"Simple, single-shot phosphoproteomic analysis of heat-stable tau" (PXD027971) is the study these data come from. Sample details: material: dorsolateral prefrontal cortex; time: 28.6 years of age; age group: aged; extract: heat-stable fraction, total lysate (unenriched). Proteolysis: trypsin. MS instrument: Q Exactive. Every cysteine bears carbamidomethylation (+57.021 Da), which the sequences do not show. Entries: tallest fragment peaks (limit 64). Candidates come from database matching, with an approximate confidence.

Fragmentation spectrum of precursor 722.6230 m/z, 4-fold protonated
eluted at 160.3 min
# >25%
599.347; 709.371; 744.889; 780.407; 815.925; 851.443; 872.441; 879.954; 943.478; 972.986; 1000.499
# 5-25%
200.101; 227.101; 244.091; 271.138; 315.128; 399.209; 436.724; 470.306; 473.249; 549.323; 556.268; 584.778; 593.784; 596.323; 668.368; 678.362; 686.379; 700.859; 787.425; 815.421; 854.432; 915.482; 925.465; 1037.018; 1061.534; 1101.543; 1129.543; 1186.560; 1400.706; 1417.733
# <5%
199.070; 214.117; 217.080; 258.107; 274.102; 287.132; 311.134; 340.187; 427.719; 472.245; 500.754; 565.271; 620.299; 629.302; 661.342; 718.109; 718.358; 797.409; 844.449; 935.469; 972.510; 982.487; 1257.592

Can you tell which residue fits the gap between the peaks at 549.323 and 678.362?
With a residue mass of 129.043, glutamate (E) matches the gap of 129.039.

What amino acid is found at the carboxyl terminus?
Arginine, i.e. R.

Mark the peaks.
y4 549.323, y5 678.362, y10^2 596.323, y12 1417.733, y12^2 709.371, y12^3 473.249, y13^2 744.889, y14^2 780.407, y15^2 815.925, y16^2 851.443, y17^2 879.954, y19^2 972.986, y21^2 1037.018, y22^2 1101.543, b4 470.306, b5 599.347, b6 686.379, b7 815.421, b8 872.441, b8^2 436.724, b9 943.478, b9^2 472.245, b10 1000.499, b10^2 500.754, b11 1129.543, b11^2 565.271, b12 1186.560, b12^2 593.784, b13 1257.592, b13^2 629.302, y5-NH3 661.342, y9-NH3 1061.534, y12-NH3 1400.706, y12-NH3^2 700.859, y18-H2O^2 935.469, b6-H2O 668.368, b7-H2O 797.409, b7-H2O^2 399.209, b8-H2O 854.432, b8-H2O^2 427.719, b9-H2O 925.465, b10-H2O 982.487, b11-H2O^2 556.268, b12-H2O^2 584.778, b13-H2O^2 620.299, a7 787.425, a8 844.449, a9 915.482, a10 972.510, prec-H2O^4 718.109, prec-NH3^4 718.358, ES-H2O internal 199.070, GAA internal 200.101, AAA internal 214.117, ES internal 217.080, PE internal 227.101, GEG internal 244.091, EGA internal 258.107, GAAA internal 271.138, SEG internal 274.102, EGAG internal 315.128, PEL internal 340.187

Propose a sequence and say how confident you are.
- RLSLESEGAGEGAAAAPELSALEEAFRR (prob. 0.90)

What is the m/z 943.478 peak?
Peak at m/z 943.478, assigned b9: the first 9 residues (RLSLESEGA), charge 1+.